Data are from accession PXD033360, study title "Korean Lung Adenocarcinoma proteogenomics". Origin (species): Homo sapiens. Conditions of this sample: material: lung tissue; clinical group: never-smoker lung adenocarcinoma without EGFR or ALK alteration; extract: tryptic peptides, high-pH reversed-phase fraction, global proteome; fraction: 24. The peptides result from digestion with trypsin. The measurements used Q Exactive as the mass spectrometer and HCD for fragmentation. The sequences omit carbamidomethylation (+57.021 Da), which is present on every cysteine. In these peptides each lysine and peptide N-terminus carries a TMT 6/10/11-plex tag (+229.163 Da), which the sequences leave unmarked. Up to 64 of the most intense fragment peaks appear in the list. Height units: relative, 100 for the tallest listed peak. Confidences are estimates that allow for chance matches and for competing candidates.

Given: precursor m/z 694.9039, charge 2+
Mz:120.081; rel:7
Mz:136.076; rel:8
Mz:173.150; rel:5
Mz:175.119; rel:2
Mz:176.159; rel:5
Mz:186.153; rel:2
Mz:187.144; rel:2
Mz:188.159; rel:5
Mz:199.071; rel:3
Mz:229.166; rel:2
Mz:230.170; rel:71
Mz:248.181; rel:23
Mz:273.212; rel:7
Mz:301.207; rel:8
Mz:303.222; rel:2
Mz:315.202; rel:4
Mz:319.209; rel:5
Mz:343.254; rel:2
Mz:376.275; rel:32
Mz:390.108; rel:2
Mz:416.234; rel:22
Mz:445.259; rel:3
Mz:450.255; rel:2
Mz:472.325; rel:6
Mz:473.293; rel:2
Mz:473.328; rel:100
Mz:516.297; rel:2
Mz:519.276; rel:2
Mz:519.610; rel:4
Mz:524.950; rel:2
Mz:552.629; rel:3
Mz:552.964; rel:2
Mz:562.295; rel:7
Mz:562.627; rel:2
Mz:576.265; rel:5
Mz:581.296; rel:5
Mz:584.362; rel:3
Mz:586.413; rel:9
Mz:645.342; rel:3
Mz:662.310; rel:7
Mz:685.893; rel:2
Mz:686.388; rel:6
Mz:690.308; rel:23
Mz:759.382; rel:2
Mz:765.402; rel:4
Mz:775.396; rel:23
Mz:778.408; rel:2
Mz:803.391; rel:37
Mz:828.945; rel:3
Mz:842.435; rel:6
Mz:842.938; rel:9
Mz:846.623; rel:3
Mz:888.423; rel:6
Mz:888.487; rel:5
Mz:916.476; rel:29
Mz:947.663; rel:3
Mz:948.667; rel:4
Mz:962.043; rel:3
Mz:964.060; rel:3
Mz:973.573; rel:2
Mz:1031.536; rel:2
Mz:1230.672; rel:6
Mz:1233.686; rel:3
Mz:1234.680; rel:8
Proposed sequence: ADCNLLPK - 99%
Molecular formula: C55[13C]8H107N13[15N]2O17S | Explained intensity: 67% | Bond coverage: 7 of 7 | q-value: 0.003 | Neutral mass: 1387.793 Da | Stretches of unproven order: none
Peak identities: 376.275 (y1 +K) | 473.328 (y2 +P) | 586.413 (y3 +L) | 973.573 (y6 +CNL) | 301.207 (b1 +A) | 416.234 (b2 +D) | 576.265 (b3 +C) | 690.308 (b4 +N) | 803.391 (b5 +L) | 916.476 (b6 +L) | 273.212 (a1) | 662.310 (a4) | 775.396 (a5) | 888.487 (a6) | 685.893 (precursor-H2O^2) | 686.388 (precursor-NH3^2) | 390.108 (DCN internal) | 230.170 (cleaved tag)